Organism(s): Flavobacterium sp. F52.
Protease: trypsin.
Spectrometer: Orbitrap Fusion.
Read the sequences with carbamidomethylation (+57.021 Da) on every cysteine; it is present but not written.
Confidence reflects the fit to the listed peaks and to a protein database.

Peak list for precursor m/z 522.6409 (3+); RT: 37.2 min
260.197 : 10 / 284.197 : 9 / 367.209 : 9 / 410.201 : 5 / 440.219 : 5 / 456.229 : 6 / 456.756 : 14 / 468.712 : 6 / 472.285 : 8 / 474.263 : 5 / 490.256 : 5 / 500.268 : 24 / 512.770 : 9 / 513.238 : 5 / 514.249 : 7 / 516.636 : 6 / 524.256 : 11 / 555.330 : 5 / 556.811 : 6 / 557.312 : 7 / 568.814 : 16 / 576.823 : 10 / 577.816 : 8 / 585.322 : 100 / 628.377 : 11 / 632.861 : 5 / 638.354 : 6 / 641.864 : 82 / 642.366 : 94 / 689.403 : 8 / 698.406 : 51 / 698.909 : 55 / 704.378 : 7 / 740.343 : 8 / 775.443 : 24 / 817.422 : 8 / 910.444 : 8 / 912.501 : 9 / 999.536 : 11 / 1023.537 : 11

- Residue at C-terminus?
  K, lysine.

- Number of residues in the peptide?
  The peptide has 14 residues.

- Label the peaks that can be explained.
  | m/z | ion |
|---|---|
| 260.20 | y2 |
| 628.38 | y5 |
| 775.44 | y6 |
| 912.50 | y7 |
| 456.76 | y7 2+ |
| 999.54 | y8 |
| 500.27 | y8 2+ |
| 556.81 | y9 2+ |
| 585.32 | y10 2+ |
| 641.86 | y11 2+ |
| 698.41 | y12 2+ |
| 284.20 | b3 |
| 632.86 | y11-H2O 2+ |
| 689.40 | y12-H2O 2+ |
| 516.64 | p-H2O 3+ |
| 557.31 | y9 2+ 13C |
| 642.37 | y11 2+ 13C |
| 698.91 | y12 2+ 13C |

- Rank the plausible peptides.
  GLLLGLSHFRPDLK
Assignment confidence: 0.99

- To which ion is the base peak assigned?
  m/z 585.322 corresponds to y10 2+, i.e. the last 10 residues (GLSHFRPDLK), charge 2+.